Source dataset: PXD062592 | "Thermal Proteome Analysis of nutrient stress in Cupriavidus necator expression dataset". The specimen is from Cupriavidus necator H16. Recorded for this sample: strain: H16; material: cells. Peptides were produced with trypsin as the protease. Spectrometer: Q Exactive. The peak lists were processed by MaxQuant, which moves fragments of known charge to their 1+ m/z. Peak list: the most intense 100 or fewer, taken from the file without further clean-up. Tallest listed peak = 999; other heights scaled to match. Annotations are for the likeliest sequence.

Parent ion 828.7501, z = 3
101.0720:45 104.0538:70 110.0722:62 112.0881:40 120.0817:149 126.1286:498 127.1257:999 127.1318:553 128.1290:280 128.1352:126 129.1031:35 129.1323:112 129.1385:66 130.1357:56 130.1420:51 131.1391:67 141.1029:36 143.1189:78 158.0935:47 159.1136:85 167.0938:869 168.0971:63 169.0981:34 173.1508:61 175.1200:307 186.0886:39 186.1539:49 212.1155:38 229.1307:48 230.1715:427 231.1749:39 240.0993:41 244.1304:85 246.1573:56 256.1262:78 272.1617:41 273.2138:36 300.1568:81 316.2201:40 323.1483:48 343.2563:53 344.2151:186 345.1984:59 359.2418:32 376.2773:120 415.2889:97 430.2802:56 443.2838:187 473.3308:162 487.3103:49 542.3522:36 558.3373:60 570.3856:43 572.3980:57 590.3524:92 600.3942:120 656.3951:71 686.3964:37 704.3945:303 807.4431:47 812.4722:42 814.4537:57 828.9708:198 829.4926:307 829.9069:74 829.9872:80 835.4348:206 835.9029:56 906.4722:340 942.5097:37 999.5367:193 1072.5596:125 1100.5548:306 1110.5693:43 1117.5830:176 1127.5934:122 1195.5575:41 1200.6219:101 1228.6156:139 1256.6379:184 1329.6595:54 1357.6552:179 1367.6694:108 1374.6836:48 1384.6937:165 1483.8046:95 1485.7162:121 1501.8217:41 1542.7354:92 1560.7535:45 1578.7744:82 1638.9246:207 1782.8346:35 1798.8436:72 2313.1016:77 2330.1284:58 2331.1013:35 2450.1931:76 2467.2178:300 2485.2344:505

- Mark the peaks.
  101.0720 is imm(Q) | 104.0538 is imm(M) | 110.0722 is imm(H) | 112.0881 is imm(R-NH3) | 120.0817 is imm(F) | 126.1286 is tag reporter | 127.1257 is tag reporter | 127.1318 is tag reporter | 128.1290 is tag reporter | 128.1352 is tag reporter | 129.1323 is tag reporter | 129.1385 is tag reporter | 130.1357 is tag reporter | 130.1420 is tag reporter | 131.1391 is tag reporter | 158.0935 is y1-NH3 | 175.1200 is y1 | 186.0886 is int. QG | 229.1307 is y2-NH3 | 230.1715 is whole tag | 231.1749 is whole tag iso1 | 246.1573 is y2 | 316.2201 is a1 | 323.1483 is int. H(+57.02)Q | 344.2151 is b1 | 359.2418 is y3 | 415.2889 is a2 | 430.2802 is y4 | 443.2838 is b2 | 558.3373 is y5 | 590.3524 is b3 | 686.3964 is y6 | 704.3945 is b4 | 807.4431 is a5 | 814.4537 is y7 | 835.4348 is b5 | 835.9029 is b12++ | 906.4722 is b6 | 942.5097 is y8 | 999.5367 is y9 | 1072.5596 is a7 | 1100.5548 is b7 | 1110.5693 is y10-NH3 | 1127.5934 is y10 | 1200.6219 is a8 | 1228.6156 is b8 | 1256.6379 is y11 | 1329.6595 is a9 | 1357.6552 is b9 | 1367.6694 is y12-NH3 | 1384.6937 is y12 | 1485.7162 is b10 | 1542.7354 is b11 | 1560.7535 is y13-H2O | 1578.7744 is y13 | 1798.8436 is b13

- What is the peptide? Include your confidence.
  (+229.16)-NVFNMAH(+57.02)QEQGQQQQALAR
Confidence: high

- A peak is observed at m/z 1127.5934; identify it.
  m/z 1127.5934 is y10: the last 10 residues (QGQQQQALAR), charge 1+.

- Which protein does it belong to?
  Flavohemoprotein (hmp, P39662), residues 41 to 59.

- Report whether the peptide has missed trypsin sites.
  Count: 0.

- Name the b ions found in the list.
  b1, b2, b3, b4, b5, b6, b7, b8, b9, b10, b11, b12 and b13.